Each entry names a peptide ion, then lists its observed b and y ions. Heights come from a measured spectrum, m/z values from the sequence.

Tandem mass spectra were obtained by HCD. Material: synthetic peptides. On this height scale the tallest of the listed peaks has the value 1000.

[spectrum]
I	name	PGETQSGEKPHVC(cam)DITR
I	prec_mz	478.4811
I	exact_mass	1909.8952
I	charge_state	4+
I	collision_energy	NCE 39
       m/z     height        ion
================================
   155.081        290         b2
   175.119        260         y1
   276.167        130         y2
   284.124        350         b3
   332.658         30       y5²⁺
   382.192         30       y6²⁺
   385.172        260         b4
   389.251        530         y3
   437.887         20      y11³⁺
   450.721        350       y7²⁺
   466.898         20      y12³⁺
   499.248        450       y8²⁺
   504.278        280         y4
   508.225         10      b14³⁺
   513.230         80         b5
   563.295        160       y9²⁺
   574.770         40      b11²⁺
   627.817         10      y10²⁺
   656.327        130      y11²⁺
   664.308        890         y5
   699.843        250      y12²⁺
   763.377        550         y6
   763.873         10      y13²⁺
   814.396         20      y14²⁺
   900.436        260         y7
   914.421         10         b9
   997.488       1000         y8
  1125.583         30         y9

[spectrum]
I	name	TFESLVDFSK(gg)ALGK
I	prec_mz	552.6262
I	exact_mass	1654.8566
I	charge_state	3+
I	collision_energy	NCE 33
       m/z     height        ion
================================
   147.113         90         y1
   204.134        480         y2
   249.123        570         b2
   315.700         10       y5²⁺
   317.218        230         y3
   359.216         40       y6²⁺
   378.166        120         b3
   388.255        330         y4
   432.751        120       y7²⁺
   465.198         90         b4
   490.264         50       y8²⁺
   539.798        120       y9²⁺
   578.282         80         b5
   596.340         60      y10²⁺
   630.393        260         y5
   639.856         60      y11²⁺
   677.350         30         b6
   704.378         50      y12²⁺
   717.425        610         y6
   777.912         10      y13²⁺
   792.377         40         b7
   864.494        380         y7
   979.521       1000         y8
  1078.589        370         y9
  1191.673         50        y10
  1278.705         30        y11

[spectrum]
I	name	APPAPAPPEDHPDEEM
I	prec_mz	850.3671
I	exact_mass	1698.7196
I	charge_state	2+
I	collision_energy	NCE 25
       m/z     height        ion
================================
   169.097        510         b2
   266.150        410         b3
   337.187        890         b4
   434.240         80         b5
   505.277        270         b6
   598.232        130      y10²⁺
   602.330         20         b7
   620.223        140         y5
   646.799         30      b13²⁺
   682.277        240      y12²⁺
   711.320         50      b14²⁺
   757.282         90         y6
   766.322        300      y14²⁺
   775.842        130      b15²⁺
   814.849       1000      y15²⁺
   828.425         20         b9
   872.309         30         y7
   943.452         20        b10
  1080.511         90        b11
  1098.404         40         y9
  1195.457        440        y10
  1266.494         40        y11
  1363.547        700        y12
  1434.584         60        y13
  1531.637        400        y14

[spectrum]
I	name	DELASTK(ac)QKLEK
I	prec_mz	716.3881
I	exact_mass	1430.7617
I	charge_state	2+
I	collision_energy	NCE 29
       m/z     height        ion
================================
   147.113        180         y1
   245.077       1000         b2
   276.155        130         y2
   358.161        620         b3
   389.239        120         y3
   429.198        200         b4
   458.777         30       y7²⁺
   502.293        210       y8²⁺
   516.230         40         b5
   517.334        120         y4
   522.272         10       b9²⁺
   537.811        380       y9²⁺
   594.353        600      y10²⁺
   645.393        120         y5
   658.875        160      y11²⁺
   787.383         20         b7
   815.499        200         y6
   915.442         30         b8
   916.546        280         y7
  1003.578        880         y8
  1043.537         20         b9
  1074.615        700         y9
  1156.621        110        b10
  1187.699        130        y10
  1285.663        130        b11

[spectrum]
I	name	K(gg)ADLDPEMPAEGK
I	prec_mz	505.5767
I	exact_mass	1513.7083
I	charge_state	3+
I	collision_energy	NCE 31
       m/z     height        ion
================================
   147.113         30         y1
   204.134        130         y2
   251.137        230       y5²⁺
   314.182         50         b2
   316.657         40       y6²⁺
   329.164         30       b5²⁺
   333.177        100         y3
   377.690         50       b6²⁺
   404.214        120         y4
   429.209        110         b3
   429.705        290       y8²⁺
   442.211         20       b7²⁺
   501.267       1000         y5
   542.293        140         b4
   632.307        410         y6
   657.320        680         b5
   754.373         50         b6
   761.350        120         y7
   858.403        120         y8
   883.416        490         b7
  1014.456         40         b8

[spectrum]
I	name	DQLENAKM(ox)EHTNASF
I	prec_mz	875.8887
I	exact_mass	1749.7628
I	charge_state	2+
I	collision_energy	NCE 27
       m/z     height        ion
================================
   244.093        986         b2
   253.118         96         y2
   357.177        493         b3
   438.198         55         y4
   486.219        178         b4
   539.246        178         y5
   600.262         55         b5
   606.769         96      b10²⁺
   633.283         68      y11²⁺
   657.293        219      b11²⁺
   671.299        219         b6
   676.305        192         y6
   697.804        192      y12²⁺
   714.315        658      b12²⁺
   749.833       1000      b13²⁺
   754.346        274      y13²⁺
   793.349        630      b14²⁺
   805.348         68         y7
   818.375        233      y14²⁺
   952.383        137         y8
  1075.472        110         b9
  1080.478        151         y9
  1151.515        123        y10
  1212.531        164        b10
  1265.558        137        y11
  1313.579         82        b11
  1394.600         82        y12

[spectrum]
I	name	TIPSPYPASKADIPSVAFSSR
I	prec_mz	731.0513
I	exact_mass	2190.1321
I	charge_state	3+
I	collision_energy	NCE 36
       m/z     height        ion
================================
   175.119         60         y1
   215.139        110         b2
   262.151         10         y2
   349.183         50         y3
   425.725        120       y8²⁺
   496.251        130         y4
   567.289        210         y5
   639.346         30      y12²⁺
   666.357        130         y6
   682.862         40      y13²⁺
   718.381         30      y14²⁺
   753.389        210         y7
   763.398         20      b15²⁺
   766.907        370      y15²⁺
   848.451         60      b17²⁺
   850.442       1000         y8
   896.965         80      y17²⁺
   940.481         60      y18²⁺
   963.526        240         y9
   989.007         60      y19²⁺
  1078.553        200        y10
  1149.590        250        y11
  1277.685         60        y12
  1364.717         70        y13
  1435.754         40        y14
  1532.807        170        y15
  1695.895         10        b17

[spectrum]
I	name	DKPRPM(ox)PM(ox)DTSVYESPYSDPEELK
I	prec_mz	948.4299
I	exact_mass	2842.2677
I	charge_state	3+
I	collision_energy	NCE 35
       m/z     height        ion
================================
   147.113        120         y1
   244.129        100         b2
   260.197        100         y2
   389.239         90         y3
   493.233         40       b8²⁺
   497.283         60         b4
   518.282         30         y4
   539.259        120       y9²⁺
   550.747         50       b9²⁺
   582.775         20      y10²⁺
   601.271         60      b10²⁺
   615.335       1000         y5
   644.787         90      b11²⁺
   694.321         70      b12²⁺
   730.362         80         y6
   741.371         80         b6
   817.394        190         y7
   840.374         20      b14²⁺
   980.457        110         y8
  1077.510        300         y9
  1164.542        160        y10
  1293.584         60        y11
  1387.634         60        b12
  1456.648         30        y12